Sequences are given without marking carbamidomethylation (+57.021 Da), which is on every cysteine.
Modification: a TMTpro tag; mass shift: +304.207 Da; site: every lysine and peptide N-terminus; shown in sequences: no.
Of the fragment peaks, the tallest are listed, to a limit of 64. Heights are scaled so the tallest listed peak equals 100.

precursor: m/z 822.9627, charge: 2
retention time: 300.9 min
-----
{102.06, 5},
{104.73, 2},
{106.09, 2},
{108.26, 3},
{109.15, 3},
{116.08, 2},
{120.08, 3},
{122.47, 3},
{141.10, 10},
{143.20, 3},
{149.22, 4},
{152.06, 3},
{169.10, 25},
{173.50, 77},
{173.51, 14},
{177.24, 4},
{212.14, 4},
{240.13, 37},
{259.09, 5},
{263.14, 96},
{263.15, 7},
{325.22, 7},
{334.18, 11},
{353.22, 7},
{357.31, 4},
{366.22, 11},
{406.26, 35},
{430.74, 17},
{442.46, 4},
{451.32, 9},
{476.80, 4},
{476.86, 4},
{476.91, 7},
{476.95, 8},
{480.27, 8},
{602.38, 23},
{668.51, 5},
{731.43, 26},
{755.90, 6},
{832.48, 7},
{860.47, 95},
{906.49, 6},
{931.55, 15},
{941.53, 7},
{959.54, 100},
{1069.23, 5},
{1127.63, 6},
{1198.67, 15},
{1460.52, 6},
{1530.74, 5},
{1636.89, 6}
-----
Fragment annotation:
- 263.14: y2
- 334.18: y3
- 406.26: b1
- 602.38: b3
- 731.43: b4
- 860.47: b5
- 959.54: b6
- 1127.63: b8
- 1198.67: b9
- 941.53: b6-H2O
- 832.48: a5
- 931.55: a6
- 141.10: int. PA-CO
- 169.10: int. PA
- 240.13: int. PAA
- 259.09: int. EE
- 353.22: int. PAAI
- 102.06: Imm-E
- 120.08: Imm-F
Likeliest peptide: TPVEEVPAAIAPF, almost certain
Modifications: only the fixed ones; Formula: C71[13C]7H122N14[15N]2O22; Theoretical neutral mass: 1643.9095 Da; Cleavages seen: 9 of 12; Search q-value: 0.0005; Species: Mus musculus; Residues the ladder does not order: P2-V3, P7-A8, P12-F13

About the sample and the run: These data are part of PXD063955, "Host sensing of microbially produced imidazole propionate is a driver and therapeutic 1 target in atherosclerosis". The biological source of the sample is Mus musculus. Cells lysed in 2% SDS/TCEP buffer with protease and phosphatase inhibitors, boiled, clarified; protein digested and analysed by LC-MS/MS on an Orbitrap Fusion, likely isobaric-labelled multiplexes with peptide fractions. Protease for the digest: trypsin. Mass spectrometer Orbitrap Fusion, fragmentation HCD.